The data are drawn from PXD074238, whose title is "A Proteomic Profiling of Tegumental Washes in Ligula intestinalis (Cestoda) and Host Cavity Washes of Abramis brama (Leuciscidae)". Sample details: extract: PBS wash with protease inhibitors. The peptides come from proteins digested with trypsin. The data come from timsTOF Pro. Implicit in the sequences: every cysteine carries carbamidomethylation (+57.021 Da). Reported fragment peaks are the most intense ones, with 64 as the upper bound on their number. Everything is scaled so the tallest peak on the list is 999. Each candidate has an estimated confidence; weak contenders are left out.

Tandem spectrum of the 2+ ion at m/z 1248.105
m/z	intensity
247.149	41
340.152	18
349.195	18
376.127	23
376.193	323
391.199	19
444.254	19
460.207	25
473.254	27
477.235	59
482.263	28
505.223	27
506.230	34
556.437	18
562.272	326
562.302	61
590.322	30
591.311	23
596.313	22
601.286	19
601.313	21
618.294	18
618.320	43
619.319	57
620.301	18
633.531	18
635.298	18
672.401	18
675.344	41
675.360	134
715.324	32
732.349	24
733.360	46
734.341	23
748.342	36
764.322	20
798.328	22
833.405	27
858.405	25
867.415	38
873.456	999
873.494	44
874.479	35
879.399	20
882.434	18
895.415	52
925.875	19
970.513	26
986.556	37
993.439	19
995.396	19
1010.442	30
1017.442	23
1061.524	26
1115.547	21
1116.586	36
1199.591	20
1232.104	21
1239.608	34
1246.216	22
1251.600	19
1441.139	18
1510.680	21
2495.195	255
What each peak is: 562.27 -> y4 | 675.36 -> y5 | 873.46 -> y7 | 986.56 -> y8 | 882.43 -> y14++ | 376.19 -> b3 | 505.22 -> b4 | 618.32 -> b5 | 732.35 -> b6 | 895.42 -> b7 | 1010.44 -> b8 | 1251.60 -> b10 | 715.32 -> b6-NH3 | 993.44 -> b8-NH3 | 477.24 -> a4 | 590.32 -> a5 | 1239.61 -> p-NH3++ | 2495.20 -> p | 391.20 -> internal-INY
Match: VFEEINYDLQEELPTLWNSR, 99%
Molecular formula: C113H167N27O37
Calculated mass: 2494.2016 Da
Backbone bonds with an ion: 11 of 19
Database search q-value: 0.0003
Order not shown by the fragments: V1-E3, L9-Q10, P14-T15, W17-R20